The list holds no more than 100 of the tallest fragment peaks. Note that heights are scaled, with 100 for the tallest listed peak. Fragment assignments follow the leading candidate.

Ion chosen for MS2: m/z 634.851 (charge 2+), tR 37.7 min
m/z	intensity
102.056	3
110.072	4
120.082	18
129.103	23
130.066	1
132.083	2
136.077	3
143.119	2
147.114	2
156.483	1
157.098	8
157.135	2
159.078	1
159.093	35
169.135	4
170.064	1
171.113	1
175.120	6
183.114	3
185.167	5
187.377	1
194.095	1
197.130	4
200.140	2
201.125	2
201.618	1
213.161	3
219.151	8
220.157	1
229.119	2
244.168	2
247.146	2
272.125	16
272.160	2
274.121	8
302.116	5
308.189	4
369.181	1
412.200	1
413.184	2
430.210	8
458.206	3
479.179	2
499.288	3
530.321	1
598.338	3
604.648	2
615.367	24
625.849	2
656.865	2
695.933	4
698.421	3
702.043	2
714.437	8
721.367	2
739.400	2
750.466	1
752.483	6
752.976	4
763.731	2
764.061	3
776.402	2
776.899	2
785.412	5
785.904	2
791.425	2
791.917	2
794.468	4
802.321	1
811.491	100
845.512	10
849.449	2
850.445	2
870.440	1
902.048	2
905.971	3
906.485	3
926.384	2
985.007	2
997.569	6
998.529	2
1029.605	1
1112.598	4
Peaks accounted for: 175.12 (y1 +R), 615.37 (y5), 308.19 (y5++), 714.44 (y6 +V), 811.49 (y7 +P), 997.57 (y8 +W), 499.29 (y8++), 1112.60 (y9 +D), 157.10 (b2 +GV), 272.13 (b3 +D), 458.21 (b4 +W), 850.45 (b8), 598.34 (y5-NH3), 794.47 (y7-NH3), 129.10 (a2), 430.21 (a4), 169.14 (internal-PV-CO), 185.17 (internal-VL-CO), 197.13 (internal-PV), 213.16 (internal-VL), 274.12 (internal-DW-CO), 302.12 (internal-DW), 159.09 (imm(W))
Best match: GVDWPVPVLMR 0.99
Modified residues: none
Monoisotopic mass: 1267.6747 Da
Backbone bonds with an ion: 7 of 10
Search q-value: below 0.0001
Source protein: Branched-chain amino acid ABC transporter, branched chain amino acid-binding protein (DEACI_0032, A0A8S0X2Q5)
Position in protein: 384-394

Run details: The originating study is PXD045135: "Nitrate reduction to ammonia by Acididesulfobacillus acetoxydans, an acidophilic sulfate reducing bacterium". The sample derives from Acididesulfobacillus acetoxydans. Sample details: strain: DSM 29876; material: cells; medium: anoxic basal medium with glycerol and yeast extract; time: mid-exponential phase; treatment: sulfate as electron acceptor (20 mM sulfate). The proteins had been digested by trypsin. Instrument: Orbitrap Exploris 480; fragmentation: HCD.